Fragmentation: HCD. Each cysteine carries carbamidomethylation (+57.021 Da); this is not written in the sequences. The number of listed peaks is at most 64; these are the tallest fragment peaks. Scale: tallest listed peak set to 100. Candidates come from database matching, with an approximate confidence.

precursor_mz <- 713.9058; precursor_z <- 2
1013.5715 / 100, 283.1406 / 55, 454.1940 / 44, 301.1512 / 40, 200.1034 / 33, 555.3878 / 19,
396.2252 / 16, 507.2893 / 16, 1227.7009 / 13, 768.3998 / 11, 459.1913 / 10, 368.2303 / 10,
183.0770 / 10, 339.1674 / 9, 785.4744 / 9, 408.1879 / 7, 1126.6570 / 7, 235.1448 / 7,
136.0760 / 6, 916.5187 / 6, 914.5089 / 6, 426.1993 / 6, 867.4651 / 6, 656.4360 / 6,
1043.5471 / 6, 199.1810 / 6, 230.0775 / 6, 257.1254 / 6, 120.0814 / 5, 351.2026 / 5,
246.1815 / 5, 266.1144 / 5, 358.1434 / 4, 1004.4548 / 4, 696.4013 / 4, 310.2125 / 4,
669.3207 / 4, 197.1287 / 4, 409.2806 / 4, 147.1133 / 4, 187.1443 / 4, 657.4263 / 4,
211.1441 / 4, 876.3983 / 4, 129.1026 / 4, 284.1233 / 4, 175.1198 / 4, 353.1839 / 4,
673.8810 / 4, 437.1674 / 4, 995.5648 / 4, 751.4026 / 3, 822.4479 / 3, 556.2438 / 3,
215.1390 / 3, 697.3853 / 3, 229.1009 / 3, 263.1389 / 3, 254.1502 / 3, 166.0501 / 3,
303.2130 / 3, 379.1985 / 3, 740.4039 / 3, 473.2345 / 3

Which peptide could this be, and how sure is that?
1) AQTLPMETPLVVK	99%

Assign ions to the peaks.
129.1026 = y1-H2O, 147.1133 = y1, 183.0770 = b2-NH3, 187.1443 = internal TL-CO, 197.1287 = internal TL-H2O, 200.1034 = b2, 211.1441 = internal LP, 215.1390 = internal TL, 229.1009 = internal PM, 246.1815 = y2, 283.1406 = b3-H2O, 284.1233 = b3-NH3, 301.1512 = b3, 310.2125 = internal PLV, 358.1434 = internal PME, 396.2252 = b4-H2O, 409.2806 = internal PLVV, 459.1913 = internal PMET, 507.2893 = y9²⁺, 555.3878 = y5, 556.2438 = internal PMETP, 656.4360 = y6, 785.4744 = y7, 916.5187 = y8, 995.5648 = y9-H2O, 1013.5715 = y9, 1126.6570 = y10, 1227.7009 = y11

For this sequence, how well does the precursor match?
A theoretical m/z of 713.9023 puts the error at +4.8 ppm.

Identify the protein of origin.
Serpin A12 (SERPINA12, Q8IW75), residues 373 to 385.

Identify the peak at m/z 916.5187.
The signal at m/z 916.5187 is annotated y8: the last 8 residues (METPLVVK), charge 1+.

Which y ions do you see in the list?
y1, y2, y5, y6, y7, y8, y9, y10 and y11.